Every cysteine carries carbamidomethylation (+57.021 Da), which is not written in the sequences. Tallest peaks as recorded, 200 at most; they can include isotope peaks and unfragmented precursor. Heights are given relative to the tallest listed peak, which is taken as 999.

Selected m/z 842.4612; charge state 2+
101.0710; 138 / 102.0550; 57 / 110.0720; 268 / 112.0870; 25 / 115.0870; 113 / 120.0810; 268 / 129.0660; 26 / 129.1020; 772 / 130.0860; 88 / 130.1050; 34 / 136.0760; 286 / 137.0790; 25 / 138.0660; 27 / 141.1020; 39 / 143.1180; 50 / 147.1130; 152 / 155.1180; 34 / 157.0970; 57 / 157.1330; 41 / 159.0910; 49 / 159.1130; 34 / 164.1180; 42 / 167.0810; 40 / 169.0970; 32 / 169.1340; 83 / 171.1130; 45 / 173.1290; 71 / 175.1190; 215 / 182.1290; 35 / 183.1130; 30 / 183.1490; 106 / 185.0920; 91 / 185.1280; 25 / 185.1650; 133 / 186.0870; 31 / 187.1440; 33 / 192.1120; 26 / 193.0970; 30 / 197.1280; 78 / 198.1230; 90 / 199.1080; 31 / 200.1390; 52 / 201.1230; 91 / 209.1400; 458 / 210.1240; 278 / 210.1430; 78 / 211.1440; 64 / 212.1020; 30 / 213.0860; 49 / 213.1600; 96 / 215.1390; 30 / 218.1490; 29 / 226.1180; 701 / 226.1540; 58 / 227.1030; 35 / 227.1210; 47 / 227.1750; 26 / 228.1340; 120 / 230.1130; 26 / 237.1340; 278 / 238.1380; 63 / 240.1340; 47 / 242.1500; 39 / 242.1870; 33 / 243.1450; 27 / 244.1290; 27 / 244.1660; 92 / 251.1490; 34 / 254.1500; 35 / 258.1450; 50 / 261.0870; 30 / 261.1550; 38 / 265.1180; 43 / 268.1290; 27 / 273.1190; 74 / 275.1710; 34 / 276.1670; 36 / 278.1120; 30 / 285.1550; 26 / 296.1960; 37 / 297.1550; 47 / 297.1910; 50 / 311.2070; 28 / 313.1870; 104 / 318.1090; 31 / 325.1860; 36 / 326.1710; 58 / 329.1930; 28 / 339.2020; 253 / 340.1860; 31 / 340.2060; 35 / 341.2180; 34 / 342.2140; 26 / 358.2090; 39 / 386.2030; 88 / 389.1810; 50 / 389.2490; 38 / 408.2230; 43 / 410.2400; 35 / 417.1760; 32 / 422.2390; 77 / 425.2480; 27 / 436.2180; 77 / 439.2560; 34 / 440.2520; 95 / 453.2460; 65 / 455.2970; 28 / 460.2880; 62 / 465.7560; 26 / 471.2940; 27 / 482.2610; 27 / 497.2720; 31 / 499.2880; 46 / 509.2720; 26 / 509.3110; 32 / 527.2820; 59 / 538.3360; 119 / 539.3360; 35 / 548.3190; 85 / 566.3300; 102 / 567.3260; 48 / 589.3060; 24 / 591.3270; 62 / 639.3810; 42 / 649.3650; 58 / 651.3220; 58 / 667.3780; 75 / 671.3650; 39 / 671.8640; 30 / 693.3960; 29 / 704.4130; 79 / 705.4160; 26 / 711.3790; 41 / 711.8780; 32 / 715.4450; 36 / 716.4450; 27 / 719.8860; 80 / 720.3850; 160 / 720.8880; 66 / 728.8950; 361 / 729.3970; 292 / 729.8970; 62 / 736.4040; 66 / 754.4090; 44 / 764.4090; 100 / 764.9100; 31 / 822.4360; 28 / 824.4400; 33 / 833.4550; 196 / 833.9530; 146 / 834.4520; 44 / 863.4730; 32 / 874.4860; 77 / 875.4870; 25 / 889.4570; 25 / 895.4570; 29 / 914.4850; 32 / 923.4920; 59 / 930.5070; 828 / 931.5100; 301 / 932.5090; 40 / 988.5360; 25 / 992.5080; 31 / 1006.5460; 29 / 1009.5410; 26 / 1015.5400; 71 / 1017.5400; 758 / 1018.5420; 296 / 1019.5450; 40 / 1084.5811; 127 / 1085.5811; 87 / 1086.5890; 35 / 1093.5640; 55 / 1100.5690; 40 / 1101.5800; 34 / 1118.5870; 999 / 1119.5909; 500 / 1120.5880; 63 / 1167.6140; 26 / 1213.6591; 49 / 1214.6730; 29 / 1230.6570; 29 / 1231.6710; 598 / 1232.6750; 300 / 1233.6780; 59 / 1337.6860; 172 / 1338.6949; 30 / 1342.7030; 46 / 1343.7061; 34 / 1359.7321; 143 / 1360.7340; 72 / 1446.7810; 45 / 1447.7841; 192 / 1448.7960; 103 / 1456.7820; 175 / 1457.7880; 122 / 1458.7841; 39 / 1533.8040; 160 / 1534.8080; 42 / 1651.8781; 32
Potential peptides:
#1 K(fo)APQLTSPELMALTR: medium, 75%
#2 (fo)-KAPQLTSPELMALTR: very low, 15%
The doubt is over which residue is modified.
Fragment assignments, taking the likeliest candidate: y1 175.1190 | y2 276.1670 | y3 389.2490 | y4 460.2880 | y5 591.3270 | y6 704.4130 | y7 833.4550 | y8 930.5070 | y8++ 465.7560 | y9 1017.5400 | y9++ 509.2720 | y10 1118.5870 | y11 1231.6710 | y12 1359.7321 | y13 1456.7820 | y13++ 728.8950 | y14++ 764.4090 | b2 228.1340 | b3 325.1860 | b4 453.2460 | b5 566.3300 | b6 667.3780 | b7 754.4090 | y7-H2O++ 408.2230 | y10-H2O 1100.5690 | y11-H2O 1213.6591 | y12-NH3 1342.7030 | y12-H2O++ 671.3650 | y13-H2O++ 719.8860 | y13-NH3++ 720.3850 | b2-H2O 210.1240 | b4-NH3 436.2180 | b5-H2O 548.3190 | b6-H2O 649.3650 | b7-H2O 736.4040 | a1 129.1020 | a2 200.1390 | a3 297.1910 | a4 425.2480 | a5 538.3360 | a6 639.3810 | internal AP-CO 141.1020 | internal SP-CO 157.0970 | internal AL-CO 157.1330 | internal SP-H2O 167.0810 | internal AP 169.0970 | internal SP 185.0920 | internal AL 185.1280 | internal LT-CO 187.1440 | internal LT-H2O 197.1280 | internal PQ-CO 198.1230 | internal PE-CO 199.1080 | internal LT 215.1390 | internal PQ 226.1180 | internal PE 227.1030 | internal QL 242.1500 | internal APQ 297.1550 | internal PQL 339.2020 | internal PEL 340.1860 | internal APQL 410.2400 | internal PQLT 440.2520 | internal PQLTS 527.2820 | Q immonium 101.0710 | E immonium 102.0550 | R-NH3 immonium 112.0870 | a1 isotope 130.1050 | internal PQ isotope 227.1210 | internal PQL isotope 340.2060 | a5 isotope 539.3360 | y12-H2O++ isotope 671.8640 | y6 isotope 705.4160 | y13-NH3++ isotope 720.8880 | y13++ isotope 729.3970 | y13++ 2nd isotope 729.8970 | y14++ isotope 764.9100 | y7 isotope 834.4520 | y8 isotope 931.5100 | y8 2nd isotope 932.5090 | y9 isotope 1018.5420 | y9 2nd isotope 1019.5450 | y10-H2O isotope 1101.5800 | y10 isotope 1119.5909 | y10 2nd isotope 1120.5880 | y11-H2O isotope 1214.6730 | y11 isotope 1232.6750 | y11 2nd isotope 1233.6780 | y12-NH3 isotope 1343.7061 | y12 isotope 1360.7340 | y13 isotope 1457.7880 | y13 2nd isotope 1458.7841

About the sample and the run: Proteins were subjected to digestion with trypsin. Which instrument? Q Exactive HF-X.